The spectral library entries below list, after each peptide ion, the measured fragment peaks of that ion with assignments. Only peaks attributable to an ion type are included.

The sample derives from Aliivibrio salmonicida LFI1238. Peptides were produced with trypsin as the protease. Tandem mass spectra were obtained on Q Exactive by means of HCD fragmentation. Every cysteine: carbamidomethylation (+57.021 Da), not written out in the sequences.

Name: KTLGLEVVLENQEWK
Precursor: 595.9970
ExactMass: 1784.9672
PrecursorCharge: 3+
# m/e	I	annotation
129.102	51	y(1)-18
130.086	23	y(1)-17
147.113	39	y(1)
159.092	19	imm(W)
171.113	12	int(LG)
185.165	37	int(VL-28)
213.160	17	int(VL)
215.139	27	int(TL)
243.109	20	int(NQ)
243.134	27	int(LE)
333.192	59	y(2)
354.141	13	int(ENQ-18)
372.151	19	int(ENQ)
444.224	21	y(3)-18
462.234	12	y(3)
513.340	25	b(5)
624.372	14	b(6)-18
642.382	74	b(6)
704.335	48	y(5)
713.454	13	a(7)
723.442	14	b(7)-18
741.450	100	b(7)
815.368	15	y(6)-18
833.378	69	y(6)
840.518	53	b(8)
946.462	69	y(7)
1045.532	16	y(8)
END
ID confidence: 99%

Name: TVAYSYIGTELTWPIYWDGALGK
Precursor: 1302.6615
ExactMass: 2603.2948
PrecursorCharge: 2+
# m/e	I	annotation
183.149	13	int(PI-28)
201.123	39	b(2)
204.134	24	y(2)
207.113	11	int(AY-28)
211.144	15	int(PI)
235.108	12	int(AY)
251.103	12	int(YS)
254.150	12	b(3)-18
272.160	39	b(3)
304.129	15	int(AYS-18)
317.218	22	y(3)
322.139	10	int(AYS)
374.207	16	int(PIY)
417.213	12	b(4)-18
435.224	11	b(4)
445.277	47	y(5)
504.246	43	b(5)-18
522.256	10	b(5)
560.306	28	y(6)
667.308	20	b(6)-18
675.313	20	int(PIYWD)
746.382	36	y(7)
909.446	42	y(8)
1119.584	100	y(10)
1305.662	38	y(11)
1406.711	20	y(12)
1519.794	12	y(13)
1806.906	18	y(16)
1807.909	26	y(16)+i
END
ID confidence: 99%

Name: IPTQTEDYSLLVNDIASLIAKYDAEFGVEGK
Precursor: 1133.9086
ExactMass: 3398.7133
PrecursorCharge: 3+
# m/e	I	annotation
309.155	34	int(PTQ-18)
315.166	64	y(3)-18
327.166	40	int(PTQ)
329.145	47	int(VND)
333.176	45	y(3)
343.161	25	int(NDI)
440.250	23	b(4)
442.229	28	int(LVND)
489.266	45	y(5)
636.335	57	y(6)
672.285	30	int(PTQTED)
765.376	28	y(7)
785.366	33	b(7)
836.416	42	y(8)
951.440	35	y(9)
1017.450	53	b(9)-18
1035.457	28	b(9)
1114.503	86	y(10)
1130.535	32	b(10)-18
1148.547	69	b(10)
1242.598	53	y(11)
1261.632	48	b(11)
1313.636	100	y(12)
1365.704	23	y(25)^2
1426.712	54	y(13)
1589.769	28	b(14)
1626.840	34	y(15)
1697.879	35	y(16)
1698.881	46	y(16)+i
END
ID confidence: 99%

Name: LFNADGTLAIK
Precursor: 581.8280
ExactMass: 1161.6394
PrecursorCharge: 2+
# m/e	I	annotation
84.081	9	imm(K-17)
86.097	100	imm(L/I)
87.056	8	imm(N)
88.040	4	imm(D)
120.081	86	imm(F)
129.102	14	y(1)-18
130.086	6	y(1)-17
147.113	13	y(1)
157.133	2	int(LA-28)
158.092	7	int(NA-28)
185.128	2	int(LA)
186.087	5	int(NA)
233.165	68	a(2)
260.197	6	y(2)
261.159	17	b(2)
262.118	8	int(FN)
331.234	8	y(3)
343.197	4	int(GTLA)
375.202	5	b(3)
444.317	4	y(4)
602.387	10	y(6)
717.413	9	y(7)
788.451	9	y(8)
902.493	13	y(9)
END
ID confidence: 99%

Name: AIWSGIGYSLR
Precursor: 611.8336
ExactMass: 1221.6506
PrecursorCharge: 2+
# m/e	I	annotation
86.097	65	imm(L/I)
136.076	8	imm(Y)
157.133	56	a(2)
158.092	2	y(1)-17
159.092	100	imm(W)
173.128	5	int(SL-28)
175.119	13	y(1)
185.128	15	b(2)
201.123	4	int(SL)
246.123	4	int(WS-28)
274.118	7	int(WS)
288.202	3	y(2)
313.129	6	int(WSG-18)
331.140	3	int(WSG)
371.208	3	b(3)
375.234	6	y(3)
511.259	3	y(9)-17^2
538.298	6	y(4)
595.319	30	y(5)
708.403	8	y(6)
765.424	25	y(7)
852.456	30	y(8)
1038.536	12	y(9)
END
ID confidence: 99%